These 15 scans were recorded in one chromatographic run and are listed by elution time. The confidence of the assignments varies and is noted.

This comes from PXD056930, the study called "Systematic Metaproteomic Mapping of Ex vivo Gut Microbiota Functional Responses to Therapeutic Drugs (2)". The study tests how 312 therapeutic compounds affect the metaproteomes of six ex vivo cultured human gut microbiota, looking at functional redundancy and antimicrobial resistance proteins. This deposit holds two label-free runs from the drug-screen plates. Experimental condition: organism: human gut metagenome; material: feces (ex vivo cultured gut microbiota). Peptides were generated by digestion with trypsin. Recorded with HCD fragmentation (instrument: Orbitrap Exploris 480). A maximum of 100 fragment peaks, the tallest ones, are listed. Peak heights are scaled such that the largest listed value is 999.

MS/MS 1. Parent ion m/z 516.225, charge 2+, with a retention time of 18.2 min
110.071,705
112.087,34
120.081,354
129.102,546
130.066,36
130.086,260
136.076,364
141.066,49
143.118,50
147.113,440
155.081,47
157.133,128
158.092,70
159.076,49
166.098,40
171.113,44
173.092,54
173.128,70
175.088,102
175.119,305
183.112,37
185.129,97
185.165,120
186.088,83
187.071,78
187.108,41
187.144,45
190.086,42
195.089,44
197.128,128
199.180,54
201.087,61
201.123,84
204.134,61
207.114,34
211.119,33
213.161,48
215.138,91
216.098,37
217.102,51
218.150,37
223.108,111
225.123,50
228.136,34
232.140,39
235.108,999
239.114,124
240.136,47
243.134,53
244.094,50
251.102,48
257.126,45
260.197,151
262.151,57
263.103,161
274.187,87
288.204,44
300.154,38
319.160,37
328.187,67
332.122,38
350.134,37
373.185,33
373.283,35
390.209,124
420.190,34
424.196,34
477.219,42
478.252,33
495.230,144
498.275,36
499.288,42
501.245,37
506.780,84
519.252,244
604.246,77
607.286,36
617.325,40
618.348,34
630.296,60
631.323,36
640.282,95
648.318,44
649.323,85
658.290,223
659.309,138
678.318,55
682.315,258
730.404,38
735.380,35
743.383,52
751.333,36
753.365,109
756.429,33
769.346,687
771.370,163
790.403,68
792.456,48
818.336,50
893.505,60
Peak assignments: 235.108 -> a2, 769.346 -> y6, 136.076 -> Y immonium, 120.081 -> F immonium, 175.119 -> y1, 682.315 -> y5, 519.252 -> y4, 263.103 -> b2, 390.209 -> y3, 158.092 -> y1-17, 262.151 -> y2, 332.122 -> b3-18, 501.245 -> y4-18, 350.134 -> b3, 751.333 -> y6-18, 112.087 -> R-17 immonium, 373.185 -> y3-17
Peptide call: DFSYEQSR
Chance of being right: 99%

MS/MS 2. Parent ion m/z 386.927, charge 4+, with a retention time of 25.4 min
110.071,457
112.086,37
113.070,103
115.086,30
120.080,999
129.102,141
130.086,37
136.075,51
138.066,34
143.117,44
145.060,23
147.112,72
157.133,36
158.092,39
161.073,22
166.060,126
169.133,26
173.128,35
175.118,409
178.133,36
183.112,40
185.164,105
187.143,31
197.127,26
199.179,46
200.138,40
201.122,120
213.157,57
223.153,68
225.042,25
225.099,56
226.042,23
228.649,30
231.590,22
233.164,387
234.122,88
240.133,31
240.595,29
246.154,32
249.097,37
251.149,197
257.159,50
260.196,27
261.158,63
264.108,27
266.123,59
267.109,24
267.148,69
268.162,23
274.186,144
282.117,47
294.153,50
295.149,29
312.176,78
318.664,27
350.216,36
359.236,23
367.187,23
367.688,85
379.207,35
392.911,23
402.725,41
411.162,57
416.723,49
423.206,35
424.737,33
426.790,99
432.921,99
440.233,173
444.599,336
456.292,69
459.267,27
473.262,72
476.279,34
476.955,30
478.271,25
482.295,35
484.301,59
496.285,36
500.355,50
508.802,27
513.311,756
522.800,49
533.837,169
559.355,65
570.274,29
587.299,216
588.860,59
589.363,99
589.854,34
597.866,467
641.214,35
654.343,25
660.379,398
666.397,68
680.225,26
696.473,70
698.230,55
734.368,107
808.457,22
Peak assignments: 120.080 -> F immonium, 110.071 -> H immonium, 175.118 -> y1, 587.299 -> y4, 440.233 -> y3, 734.368 -> y5, 367.688 -> y5^2+, 312.176 -> y2, 411.162 -> b4, 698.230 -> b7, 294.153 -> y4^2+, 282.117 -> b3, 158.092 -> y1-17, 112.086 -> R-17 immonium, 423.206 -> y3-17, 570.274 -> y4-17, 295.149 -> y2-17, 264.108 -> b3-18, 680.225 -> b7-18, 145.060 -> b2
Peptide call: GSHEN(+0.98)GDIFFQHR
Chance of being right: 95%

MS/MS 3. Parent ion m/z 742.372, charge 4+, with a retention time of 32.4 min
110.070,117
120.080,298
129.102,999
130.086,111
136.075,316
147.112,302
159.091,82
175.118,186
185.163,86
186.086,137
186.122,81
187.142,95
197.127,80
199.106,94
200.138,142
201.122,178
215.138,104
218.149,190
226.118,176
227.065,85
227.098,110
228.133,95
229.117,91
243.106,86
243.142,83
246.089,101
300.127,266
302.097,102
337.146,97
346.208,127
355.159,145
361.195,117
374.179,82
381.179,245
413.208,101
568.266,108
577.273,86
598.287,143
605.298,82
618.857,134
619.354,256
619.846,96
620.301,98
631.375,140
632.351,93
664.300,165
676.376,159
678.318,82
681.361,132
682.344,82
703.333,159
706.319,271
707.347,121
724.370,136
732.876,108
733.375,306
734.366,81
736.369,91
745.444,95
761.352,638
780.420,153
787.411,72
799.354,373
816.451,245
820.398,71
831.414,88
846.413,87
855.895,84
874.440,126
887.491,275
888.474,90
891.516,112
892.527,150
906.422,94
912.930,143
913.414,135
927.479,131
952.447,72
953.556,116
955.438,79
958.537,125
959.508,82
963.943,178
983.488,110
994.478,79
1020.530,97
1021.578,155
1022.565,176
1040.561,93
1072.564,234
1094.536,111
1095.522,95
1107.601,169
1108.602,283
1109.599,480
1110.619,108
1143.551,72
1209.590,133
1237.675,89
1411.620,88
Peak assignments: 761.352 -> y6, 120.080 -> F immonium, 381.179 -> y6^2+, 175.118 -> y1, 963.943 -> y17^2+, 1022.565 -> b9-18, 664.300 -> y5, 780.420 -> b7, 681.361 -> b6, 927.479 -> b8, 874.440 -> y7, 110.070 -> H immonium, 361.195 -> y2, 1094.536 -> b20-18^2+, 568.266 -> b5, 215.138 -> b2, 187.142 -> a2, 906.422 -> y16^2+, 1040.561 -> b9, 577.273 -> y4, 159.091 -> W immonium, 197.127 -> b2-18, 955.438 -> y17-17^2+, 1143.551 -> y20^2+, 820.398 -> y14^2+
Peptide call: LTESHIVFIDGN(+0.98)GKHEEGKLPSSEWR
Chance of being right: 95%

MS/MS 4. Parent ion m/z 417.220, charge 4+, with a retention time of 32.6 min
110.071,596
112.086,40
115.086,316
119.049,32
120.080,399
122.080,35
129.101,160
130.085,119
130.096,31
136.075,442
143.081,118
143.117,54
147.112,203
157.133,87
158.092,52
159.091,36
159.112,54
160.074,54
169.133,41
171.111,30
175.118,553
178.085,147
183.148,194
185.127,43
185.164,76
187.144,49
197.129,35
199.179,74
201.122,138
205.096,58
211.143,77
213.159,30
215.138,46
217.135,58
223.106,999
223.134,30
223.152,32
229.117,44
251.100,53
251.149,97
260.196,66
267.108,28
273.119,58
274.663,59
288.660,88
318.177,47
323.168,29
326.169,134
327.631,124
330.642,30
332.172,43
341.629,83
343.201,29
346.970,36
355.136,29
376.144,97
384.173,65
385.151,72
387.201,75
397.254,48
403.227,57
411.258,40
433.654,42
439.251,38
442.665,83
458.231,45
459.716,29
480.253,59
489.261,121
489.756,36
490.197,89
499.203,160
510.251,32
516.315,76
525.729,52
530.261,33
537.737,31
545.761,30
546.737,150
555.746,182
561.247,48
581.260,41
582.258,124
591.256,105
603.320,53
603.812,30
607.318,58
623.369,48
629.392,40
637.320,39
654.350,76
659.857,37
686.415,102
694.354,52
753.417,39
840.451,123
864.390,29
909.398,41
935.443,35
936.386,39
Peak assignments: -
Peptide call: unknown

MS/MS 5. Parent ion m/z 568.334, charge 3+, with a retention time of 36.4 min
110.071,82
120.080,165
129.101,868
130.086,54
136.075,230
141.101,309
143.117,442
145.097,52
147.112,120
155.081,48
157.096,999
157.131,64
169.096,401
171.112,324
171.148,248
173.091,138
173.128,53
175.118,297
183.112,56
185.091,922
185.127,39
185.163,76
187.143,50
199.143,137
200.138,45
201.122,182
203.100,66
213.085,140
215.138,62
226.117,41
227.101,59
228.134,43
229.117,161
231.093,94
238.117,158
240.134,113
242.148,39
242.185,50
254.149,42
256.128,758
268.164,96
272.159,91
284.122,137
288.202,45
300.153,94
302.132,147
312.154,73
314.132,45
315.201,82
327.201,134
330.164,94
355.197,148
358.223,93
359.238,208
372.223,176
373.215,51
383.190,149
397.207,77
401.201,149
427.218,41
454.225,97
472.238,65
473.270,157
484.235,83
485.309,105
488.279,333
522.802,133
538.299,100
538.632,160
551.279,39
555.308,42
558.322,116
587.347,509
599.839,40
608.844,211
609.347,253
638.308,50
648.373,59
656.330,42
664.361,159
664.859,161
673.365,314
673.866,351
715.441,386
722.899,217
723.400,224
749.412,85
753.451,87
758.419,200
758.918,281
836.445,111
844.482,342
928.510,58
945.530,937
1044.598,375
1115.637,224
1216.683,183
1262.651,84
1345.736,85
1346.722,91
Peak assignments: 129.101 -> y1-18, 609.347 -> b11^2+, 171.148 -> a2, 136.075 -> Y immonium, 201.122 -> y2-17, 372.223 -> y4, 355.197 -> y4-17, 199.143 -> b2, 147.112 -> y1, 836.445 -> y8, 485.309 -> y5, 753.451 -> b7, 749.412 -> y7, 1262.651 -> y12, 315.201 -> y3, 648.373 -> y6, 130.086 -> y1-17, 200.138 -> y2-18
Peptide call: VVIKPESLSTYLGPAK isolated at M+1
Chance of being right: 90%

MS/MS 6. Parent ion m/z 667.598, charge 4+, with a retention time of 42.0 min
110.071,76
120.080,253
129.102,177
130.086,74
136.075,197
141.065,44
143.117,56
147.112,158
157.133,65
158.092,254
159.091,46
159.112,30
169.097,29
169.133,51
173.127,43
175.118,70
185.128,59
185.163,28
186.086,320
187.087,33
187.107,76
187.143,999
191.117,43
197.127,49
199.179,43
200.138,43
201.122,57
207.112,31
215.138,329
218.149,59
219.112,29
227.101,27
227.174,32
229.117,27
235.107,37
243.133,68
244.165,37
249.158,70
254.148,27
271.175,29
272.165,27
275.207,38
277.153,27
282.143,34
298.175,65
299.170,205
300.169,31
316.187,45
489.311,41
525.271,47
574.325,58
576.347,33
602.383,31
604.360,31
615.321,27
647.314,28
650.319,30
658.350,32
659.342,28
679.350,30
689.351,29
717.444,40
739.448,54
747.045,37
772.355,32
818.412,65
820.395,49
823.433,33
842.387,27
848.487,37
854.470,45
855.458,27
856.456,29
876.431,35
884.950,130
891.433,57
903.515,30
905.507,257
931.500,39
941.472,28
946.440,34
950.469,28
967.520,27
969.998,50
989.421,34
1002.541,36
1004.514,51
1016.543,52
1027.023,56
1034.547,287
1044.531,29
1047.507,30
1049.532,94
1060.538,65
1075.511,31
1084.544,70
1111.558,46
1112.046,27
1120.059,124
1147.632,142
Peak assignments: -
Peptide call: none found

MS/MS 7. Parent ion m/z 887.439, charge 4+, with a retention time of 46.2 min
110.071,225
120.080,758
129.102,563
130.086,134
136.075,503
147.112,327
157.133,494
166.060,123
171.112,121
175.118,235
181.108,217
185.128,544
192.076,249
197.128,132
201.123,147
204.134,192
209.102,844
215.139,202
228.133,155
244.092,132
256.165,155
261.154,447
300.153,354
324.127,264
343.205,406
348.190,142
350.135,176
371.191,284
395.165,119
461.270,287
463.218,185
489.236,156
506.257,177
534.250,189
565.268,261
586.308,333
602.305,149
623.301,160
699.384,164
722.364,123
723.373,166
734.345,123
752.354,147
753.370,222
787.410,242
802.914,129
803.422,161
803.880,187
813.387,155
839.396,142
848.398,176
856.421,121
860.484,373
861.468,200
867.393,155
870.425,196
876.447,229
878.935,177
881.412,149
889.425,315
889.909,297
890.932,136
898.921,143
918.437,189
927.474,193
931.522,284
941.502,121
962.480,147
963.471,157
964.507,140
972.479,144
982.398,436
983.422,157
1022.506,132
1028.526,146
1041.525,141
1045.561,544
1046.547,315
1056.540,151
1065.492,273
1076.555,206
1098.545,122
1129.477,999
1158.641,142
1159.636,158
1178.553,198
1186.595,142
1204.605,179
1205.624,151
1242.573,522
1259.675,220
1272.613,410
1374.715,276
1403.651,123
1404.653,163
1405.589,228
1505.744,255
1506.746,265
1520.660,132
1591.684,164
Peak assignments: 209.102 -> b2, 120.080 -> F immonium, 129.102 -> y1-18, 261.154 -> y3, 860.484 -> y9, 300.153 -> internal DAL, 147.112 -> y1, 889.909 -> b19-18^2+, 461.270 -> y5, 324.127 -> b3, 565.268 -> b6, 110.071 -> H immonium, 181.108 -> a2, 204.134 -> y2, 803.880 -> b17-18^2+, 848.398 -> b18^2+, 228.133 -> internal IGG, 898.921 -> b19^2+, 839.396 -> b18-18^2+, 348.190 -> internal TFV, 964.507 -> b10, 130.086 -> y1-17, 244.092 -> internal DAG, 1098.545 -> y22^2+, 395.165 -> b4
Peptide call: AHDAGLKGTLTDNGDGTATFVMDALN(+0.98)VGDKVSIGGK
Chance of being right: 70%
Other possibilities: AHDAGLKGTLTDNGDGTATFVMDALNVGDKVSIGGK isolated at M+1 (prob. 10%); AHDAGLKGTLTDN(+0.98)GDGTATFVMDALNVGDKVSIGGK (prob. 10%)
The extra dalton could be deamidation or an isotope peak.

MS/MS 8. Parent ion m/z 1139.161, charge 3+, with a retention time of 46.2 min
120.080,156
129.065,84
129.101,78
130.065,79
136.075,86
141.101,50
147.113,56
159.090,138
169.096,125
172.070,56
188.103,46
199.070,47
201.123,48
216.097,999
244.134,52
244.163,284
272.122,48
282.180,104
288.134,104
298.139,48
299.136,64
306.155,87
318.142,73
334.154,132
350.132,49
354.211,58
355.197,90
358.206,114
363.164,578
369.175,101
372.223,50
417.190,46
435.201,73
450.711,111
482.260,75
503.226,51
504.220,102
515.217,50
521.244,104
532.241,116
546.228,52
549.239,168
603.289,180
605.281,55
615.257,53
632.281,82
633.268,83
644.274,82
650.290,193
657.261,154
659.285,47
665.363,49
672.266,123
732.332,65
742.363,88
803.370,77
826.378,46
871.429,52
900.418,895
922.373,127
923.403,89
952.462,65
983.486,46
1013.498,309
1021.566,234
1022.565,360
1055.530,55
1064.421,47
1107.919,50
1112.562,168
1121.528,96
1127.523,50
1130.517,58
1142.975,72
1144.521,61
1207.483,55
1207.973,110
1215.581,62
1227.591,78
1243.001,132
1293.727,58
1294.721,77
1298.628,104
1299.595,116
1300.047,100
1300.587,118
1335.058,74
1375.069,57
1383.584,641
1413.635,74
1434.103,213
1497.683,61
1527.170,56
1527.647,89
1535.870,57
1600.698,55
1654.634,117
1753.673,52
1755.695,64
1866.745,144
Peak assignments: 216.097 -> b2, 900.418 -> y8, 1383.584 -> y26^2+, 363.164 -> b3, 1013.498 -> y9, 244.163 -> y2, 1434.103 -> y27^2+, 650.290 -> b5, 603.289 -> y5, 1112.562 -> y10, 549.239 -> b4, 120.080 -> F immonium, 657.261 -> internal PAEAC(+57.02)Q, 159.090 -> W immonium, 1243.001 -> y23^2+, 334.154 -> internal FW, 922.373 -> y16-18^2+, 169.096 -> internal PA, 450.711 -> y8^2+, 1298.628 -> y12, 282.180 -> internal PAL, 521.244 -> a4, 288.134 -> internal WT, 369.175 -> internal PAEA, 355.197 -> y3-17, 633.268 -> b5-17, 632.281 -> b5-18, 1227.591 -> y11, 129.101 -> y1-18, 803.370 -> y7, 482.260 -> internal PALAE, 1335.058 -> y25^2+, 1413.635 -> y13, 435.201 -> internal FWT, 1142.975 -> y21^2+, 732.332 -> y6, 1497.683 -> b14, 354.211 -> y3-18, 1375.069 -> y26-17^2+, 1527.170 -> y28^2+, 147.113 -> y1, 1207.483 -> y22^2+, 1600.698 -> y29^2+, 141.101 -> internal PA-28, 372.223 -> y3, 515.217 -> y4-17, 272.122 -> internal AEA, 298.139 -> internal PAE, 199.070 -> b2-17, 188.103 -> a2, 417.190 -> internal FWT-18
Peptide call: TNFWTPALAEASGEGC(+57.02)QC(+57.02)DADVLPAEAC(+57.02)QPK and a sodium ion in place of a proton (+21.982 Da), position not fixed by the fragments
Chance of being right: 90%

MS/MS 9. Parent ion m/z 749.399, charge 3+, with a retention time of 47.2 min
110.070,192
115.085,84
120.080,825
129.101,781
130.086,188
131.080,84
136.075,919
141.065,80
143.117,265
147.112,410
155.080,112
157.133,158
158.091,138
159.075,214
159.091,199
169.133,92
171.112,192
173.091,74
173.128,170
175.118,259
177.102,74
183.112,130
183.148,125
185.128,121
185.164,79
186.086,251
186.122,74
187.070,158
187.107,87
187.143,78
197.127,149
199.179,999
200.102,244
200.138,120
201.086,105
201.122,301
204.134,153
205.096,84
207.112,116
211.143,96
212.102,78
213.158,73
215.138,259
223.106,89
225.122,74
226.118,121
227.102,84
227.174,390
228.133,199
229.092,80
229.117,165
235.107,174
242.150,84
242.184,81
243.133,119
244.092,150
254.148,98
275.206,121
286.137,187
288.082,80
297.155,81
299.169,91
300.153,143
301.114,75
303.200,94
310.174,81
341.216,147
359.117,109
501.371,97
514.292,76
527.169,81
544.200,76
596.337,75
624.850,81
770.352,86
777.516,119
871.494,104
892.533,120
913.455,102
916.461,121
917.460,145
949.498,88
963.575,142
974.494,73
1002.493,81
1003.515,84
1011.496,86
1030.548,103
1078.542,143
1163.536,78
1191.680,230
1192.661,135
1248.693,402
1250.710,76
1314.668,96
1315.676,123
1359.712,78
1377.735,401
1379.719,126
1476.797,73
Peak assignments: 199.179 -> a2, 136.075 -> Y immonium, 129.101 -> y1-18, 147.112 -> y1, 1248.693 -> y11, 1377.735 -> y12, 227.174 -> b2, 1191.680 -> y10, 130.086 -> y1-17, 286.137 -> internal DAV, 244.092 -> internal ADG, 341.216 -> b3, 300.153 -> internal AVE, 963.575 -> y8, 892.533 -> y7, 777.516 -> y6, 359.117 -> internal ADGD, 501.371 -> y4, 299.169 -> internal LNA, 770.352 -> b8, 624.850 -> y11^2+, 288.082 -> internal DGD, 1359.712 -> y12-18, 596.337 -> y10^2+, 301.114 -> internal NAD, 1476.797 -> y13
Peptide call: LLNADGDAVEGPMADLYVLK(+14.02)K
Chance of being right: 30%
Other possibilities: LLNADGDAVEGPMAD(+14.02)LYVLKK (prob. 10%); something unlisted (prob. 60%)
The doubt is over which residue is modified.

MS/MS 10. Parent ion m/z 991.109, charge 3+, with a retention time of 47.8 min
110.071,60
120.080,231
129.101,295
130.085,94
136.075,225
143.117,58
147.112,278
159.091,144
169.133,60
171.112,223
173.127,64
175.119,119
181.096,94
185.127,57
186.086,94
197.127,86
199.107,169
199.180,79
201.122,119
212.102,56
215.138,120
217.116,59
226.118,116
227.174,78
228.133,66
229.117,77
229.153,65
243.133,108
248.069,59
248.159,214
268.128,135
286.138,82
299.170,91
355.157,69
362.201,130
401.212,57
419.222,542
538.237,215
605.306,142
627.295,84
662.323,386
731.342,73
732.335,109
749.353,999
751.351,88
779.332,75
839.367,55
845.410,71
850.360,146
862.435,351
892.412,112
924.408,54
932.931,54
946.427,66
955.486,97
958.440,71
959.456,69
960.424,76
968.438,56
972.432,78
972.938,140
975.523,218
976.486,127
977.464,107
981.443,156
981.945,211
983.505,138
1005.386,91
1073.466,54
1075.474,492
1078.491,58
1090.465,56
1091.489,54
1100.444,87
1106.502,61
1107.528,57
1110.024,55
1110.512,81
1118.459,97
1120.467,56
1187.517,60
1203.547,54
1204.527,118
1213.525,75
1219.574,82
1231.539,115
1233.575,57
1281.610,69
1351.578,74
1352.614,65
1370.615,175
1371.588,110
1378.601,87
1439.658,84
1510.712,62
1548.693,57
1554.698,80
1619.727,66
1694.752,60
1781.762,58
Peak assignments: 749.353 -> b7, 1075.474 -> y9, 120.080 -> F immonium, 538.237 -> y9^2+, 850.360 -> y7, 175.119 -> y1, 1204.527 -> y10, 1231.539 -> b11-18, 1378.601 -> b12, 779.332 -> y6, 1351.578 -> y11, 731.342 -> b7-18, 355.157 -> internal EPQ, 1619.727 -> b15, 110.071 -> H immonium, 1548.693 -> b14
Peptide call: TSSSILC(+57.02)FTHDEVAAFEPQAC(+57.02)INC(+57.02)GR isolated at M+1
Chance of being right: 90%

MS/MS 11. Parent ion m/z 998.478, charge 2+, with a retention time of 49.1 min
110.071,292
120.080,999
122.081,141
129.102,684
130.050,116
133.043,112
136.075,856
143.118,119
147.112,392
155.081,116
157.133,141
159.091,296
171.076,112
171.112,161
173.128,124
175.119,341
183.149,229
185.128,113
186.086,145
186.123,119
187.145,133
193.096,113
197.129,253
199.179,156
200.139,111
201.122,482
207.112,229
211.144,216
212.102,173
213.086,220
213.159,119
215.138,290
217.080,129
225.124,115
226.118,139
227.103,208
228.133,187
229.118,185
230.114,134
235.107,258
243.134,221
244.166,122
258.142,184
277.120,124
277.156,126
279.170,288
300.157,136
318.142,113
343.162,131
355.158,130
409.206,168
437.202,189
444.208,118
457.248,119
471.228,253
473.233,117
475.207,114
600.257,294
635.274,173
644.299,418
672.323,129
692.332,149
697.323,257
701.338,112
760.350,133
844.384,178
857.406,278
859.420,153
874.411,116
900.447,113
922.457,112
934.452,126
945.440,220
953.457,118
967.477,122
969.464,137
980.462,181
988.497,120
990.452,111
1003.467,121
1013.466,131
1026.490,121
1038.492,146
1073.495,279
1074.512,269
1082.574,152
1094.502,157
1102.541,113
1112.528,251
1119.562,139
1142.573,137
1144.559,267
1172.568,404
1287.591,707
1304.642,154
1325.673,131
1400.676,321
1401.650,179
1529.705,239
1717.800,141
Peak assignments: 120.080 -> F immonium, 1287.591 -> b11, 644.299 -> b11^2+, 1172.568 -> b10, 1400.676 -> b12, 279.170 -> y2, 1073.495 -> b9, 697.323 -> b6, 471.228 -> b4, 1529.705 -> b13, 945.440 -> b8, 844.384 -> b7, 692.332 -> b12-17^2+, 1717.800 -> b15, 343.162 -> internal QVD, 355.158 -> internal QPE, 444.208 -> internal TQVD
Peptide call: ADRQPEFTQVDIETSFL
Chance of being right: 90%

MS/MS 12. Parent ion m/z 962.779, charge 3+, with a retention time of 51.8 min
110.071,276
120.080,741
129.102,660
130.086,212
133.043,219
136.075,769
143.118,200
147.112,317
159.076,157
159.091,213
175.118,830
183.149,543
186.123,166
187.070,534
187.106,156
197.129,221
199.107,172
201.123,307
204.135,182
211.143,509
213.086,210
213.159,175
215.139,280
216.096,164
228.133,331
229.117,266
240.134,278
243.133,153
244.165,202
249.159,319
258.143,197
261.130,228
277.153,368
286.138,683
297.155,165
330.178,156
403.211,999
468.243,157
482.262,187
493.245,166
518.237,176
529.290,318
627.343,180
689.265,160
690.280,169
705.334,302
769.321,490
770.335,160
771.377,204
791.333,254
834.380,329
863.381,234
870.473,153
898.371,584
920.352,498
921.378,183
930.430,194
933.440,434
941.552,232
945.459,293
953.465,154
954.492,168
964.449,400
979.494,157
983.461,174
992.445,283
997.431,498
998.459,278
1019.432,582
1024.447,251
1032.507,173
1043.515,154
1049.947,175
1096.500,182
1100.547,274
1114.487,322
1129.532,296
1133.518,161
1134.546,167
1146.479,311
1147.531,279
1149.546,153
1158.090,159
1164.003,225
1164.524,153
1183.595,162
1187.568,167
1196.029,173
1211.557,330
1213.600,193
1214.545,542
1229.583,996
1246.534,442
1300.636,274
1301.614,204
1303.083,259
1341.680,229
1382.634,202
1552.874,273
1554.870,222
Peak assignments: 403.211 -> y3, 1229.583 -> y11, 175.118 -> y1, 136.075 -> Y immonium, 120.080 -> F immonium, 1019.432 -> y9, 277.153 -> b2, 1211.557 -> y11-18, 249.159 -> a2, 791.333 -> y7, 133.043 -> C(cam) immonium, 518.237 -> y4, 1196.029 -> y21-18^2+, 690.280 -> y6
Peptide call: YLLSFLPSNNM(+15.99)EC(+57.02)APIVETGDDPMR isolated at M+1
Chance of being right: 85%
Other possibilities: something unlisted (prob. 15%)

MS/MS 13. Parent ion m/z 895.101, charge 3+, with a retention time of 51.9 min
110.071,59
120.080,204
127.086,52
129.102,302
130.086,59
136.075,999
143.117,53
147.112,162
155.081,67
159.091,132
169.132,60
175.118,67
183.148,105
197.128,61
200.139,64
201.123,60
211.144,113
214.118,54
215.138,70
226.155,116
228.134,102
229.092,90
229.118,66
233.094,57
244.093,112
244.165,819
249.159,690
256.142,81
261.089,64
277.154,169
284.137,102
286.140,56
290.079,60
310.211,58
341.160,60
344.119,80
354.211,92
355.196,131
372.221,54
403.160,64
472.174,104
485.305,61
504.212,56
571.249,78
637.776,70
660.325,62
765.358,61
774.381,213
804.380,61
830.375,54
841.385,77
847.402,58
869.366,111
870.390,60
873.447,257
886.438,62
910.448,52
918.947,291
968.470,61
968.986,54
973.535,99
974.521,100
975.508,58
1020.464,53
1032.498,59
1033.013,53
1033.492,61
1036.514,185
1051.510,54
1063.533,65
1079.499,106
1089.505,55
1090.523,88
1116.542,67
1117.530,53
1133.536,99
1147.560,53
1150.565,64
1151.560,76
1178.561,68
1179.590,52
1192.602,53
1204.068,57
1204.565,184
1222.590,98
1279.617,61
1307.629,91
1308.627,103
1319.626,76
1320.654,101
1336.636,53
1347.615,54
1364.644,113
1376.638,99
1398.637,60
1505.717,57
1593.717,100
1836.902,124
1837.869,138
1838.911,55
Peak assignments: -
Peptide call: no reliable match

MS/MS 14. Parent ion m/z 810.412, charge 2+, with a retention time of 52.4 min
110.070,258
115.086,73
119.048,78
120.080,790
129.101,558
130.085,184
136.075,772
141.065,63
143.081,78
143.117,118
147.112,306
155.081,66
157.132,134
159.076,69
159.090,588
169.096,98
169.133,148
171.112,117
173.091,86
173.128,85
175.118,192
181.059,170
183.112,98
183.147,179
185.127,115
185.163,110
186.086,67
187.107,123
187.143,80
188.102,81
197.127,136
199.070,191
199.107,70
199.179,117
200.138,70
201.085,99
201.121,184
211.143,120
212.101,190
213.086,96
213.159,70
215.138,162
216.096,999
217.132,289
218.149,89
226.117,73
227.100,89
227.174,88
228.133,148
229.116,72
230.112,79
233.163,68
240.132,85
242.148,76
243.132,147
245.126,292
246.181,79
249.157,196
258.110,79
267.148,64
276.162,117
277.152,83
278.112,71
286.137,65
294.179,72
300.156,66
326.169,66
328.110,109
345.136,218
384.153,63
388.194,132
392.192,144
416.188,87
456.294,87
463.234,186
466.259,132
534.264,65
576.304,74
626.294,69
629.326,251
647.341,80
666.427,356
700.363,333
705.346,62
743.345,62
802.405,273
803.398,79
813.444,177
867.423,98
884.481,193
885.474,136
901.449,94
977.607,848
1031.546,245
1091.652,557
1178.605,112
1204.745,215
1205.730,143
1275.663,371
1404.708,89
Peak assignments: 216.096 -> b2, 120.080 -> F immonium, 136.075 -> Y immonium, 129.101 -> y1-18, 1275.663 -> y11, 700.363 -> y6, 147.112 -> y1, 629.326 -> y5, 1031.546 -> y9, 345.136 -> b3, 884.481 -> y8, 199.070 -> b2-17, 463.234 -> internal PFFA, 130.085 -> y1-17, 813.444 -> y7, 392.192 -> internal PFF, 466.259 -> y4, 1178.605 -> y10, 328.110 -> b3-17, 1404.708 -> y12, 188.102 -> a2, 246.181 -> y2, 384.153 -> internal YGY
Peptide call: SQEPFFAIAYGYVK
Chance of being right: 99%

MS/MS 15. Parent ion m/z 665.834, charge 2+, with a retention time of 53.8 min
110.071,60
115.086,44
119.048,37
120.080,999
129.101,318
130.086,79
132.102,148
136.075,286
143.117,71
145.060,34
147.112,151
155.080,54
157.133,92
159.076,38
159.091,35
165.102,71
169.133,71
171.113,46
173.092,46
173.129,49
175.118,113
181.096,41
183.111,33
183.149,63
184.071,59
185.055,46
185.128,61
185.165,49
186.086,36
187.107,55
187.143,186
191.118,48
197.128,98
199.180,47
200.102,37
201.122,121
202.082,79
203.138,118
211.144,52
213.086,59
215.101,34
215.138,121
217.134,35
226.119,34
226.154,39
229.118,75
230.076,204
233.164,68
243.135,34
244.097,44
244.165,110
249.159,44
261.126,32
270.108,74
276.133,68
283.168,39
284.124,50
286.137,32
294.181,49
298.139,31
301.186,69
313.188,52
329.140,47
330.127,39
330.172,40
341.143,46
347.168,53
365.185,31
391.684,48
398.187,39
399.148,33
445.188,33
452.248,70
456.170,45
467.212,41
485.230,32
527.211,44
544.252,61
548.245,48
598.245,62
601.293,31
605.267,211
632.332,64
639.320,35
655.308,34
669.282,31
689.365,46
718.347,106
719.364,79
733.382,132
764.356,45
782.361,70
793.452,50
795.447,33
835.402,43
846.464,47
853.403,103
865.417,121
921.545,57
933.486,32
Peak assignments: 120.080 -> F immonium, 132.102 -> y1, 203.138 -> y2, 853.403 -> b10, 270.108 -> b3, 782.361 -> b9, 598.245 -> b7, 185.128 -> y2-18, 155.080 -> b2, 347.168 -> internal AFQ, 313.188 -> y3-18, 284.124 -> internal PDA, 341.143 -> b4, 764.356 -> b9-18, 456.170 -> b5, 527.211 -> b6, 835.402 -> b10-18, 399.148 -> internal PDAD
Peptide call: GPDADAALAAFQAL
Chance of being right: 98%